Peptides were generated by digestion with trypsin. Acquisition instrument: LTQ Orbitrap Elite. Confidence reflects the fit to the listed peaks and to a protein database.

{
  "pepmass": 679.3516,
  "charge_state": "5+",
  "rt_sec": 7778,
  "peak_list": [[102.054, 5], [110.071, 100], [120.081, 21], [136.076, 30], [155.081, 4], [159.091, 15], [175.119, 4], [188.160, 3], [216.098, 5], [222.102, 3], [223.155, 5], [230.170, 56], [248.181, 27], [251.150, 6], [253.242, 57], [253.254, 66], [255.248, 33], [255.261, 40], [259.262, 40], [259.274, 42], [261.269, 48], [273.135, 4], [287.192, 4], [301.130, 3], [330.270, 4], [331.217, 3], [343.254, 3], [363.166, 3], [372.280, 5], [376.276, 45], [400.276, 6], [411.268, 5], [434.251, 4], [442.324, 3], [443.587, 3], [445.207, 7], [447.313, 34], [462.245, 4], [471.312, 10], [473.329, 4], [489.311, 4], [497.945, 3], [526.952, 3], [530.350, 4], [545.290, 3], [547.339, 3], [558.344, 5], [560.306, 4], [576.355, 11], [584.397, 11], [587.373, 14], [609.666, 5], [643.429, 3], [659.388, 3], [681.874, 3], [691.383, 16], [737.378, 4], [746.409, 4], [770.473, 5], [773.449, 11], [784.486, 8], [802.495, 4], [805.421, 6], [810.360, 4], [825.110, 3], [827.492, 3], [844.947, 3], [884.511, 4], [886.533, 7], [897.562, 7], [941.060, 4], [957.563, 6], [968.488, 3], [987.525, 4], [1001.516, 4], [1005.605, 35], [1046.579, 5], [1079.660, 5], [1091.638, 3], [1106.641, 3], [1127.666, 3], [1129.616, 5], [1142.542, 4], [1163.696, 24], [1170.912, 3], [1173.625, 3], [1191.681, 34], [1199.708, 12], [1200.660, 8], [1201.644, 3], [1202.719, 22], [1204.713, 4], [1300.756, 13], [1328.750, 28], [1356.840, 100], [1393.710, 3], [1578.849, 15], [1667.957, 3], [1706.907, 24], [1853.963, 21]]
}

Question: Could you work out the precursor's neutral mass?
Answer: 3391.722 Da, obtained as 5 × (m/z − 1.00728).

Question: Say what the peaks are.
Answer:
mz,ion
376.28,y1
447.31,y2
576.36,y3
691.38,y4
805.42,y5
968.49,y6
1142.54,y8
411.27,b3(2+)
1005.61,b5
1191.68,b6
1328.75,b7
443.59,b7(3+)
746.41,b8(2+)
497.95,b8(3+)
1578.85,b9
526.95,b9(3+)
1706.91,b10
1853.96,b11
558.34,y3-H2O
844.95,b10-H2O(2+)
1163.70,a6
1300.76,a7
363.17,int(SQF)
545.29,int(FFHL)
102.05,imm E
110.07,imm H
120.08,imm F
136.08,imm Y
159.09,imm W
230.17,intact tag

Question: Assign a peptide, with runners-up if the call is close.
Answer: (+229.16)-K(+229.16)FSPSWHYSQFFHLSSYNDEAK(+229.16) (very high)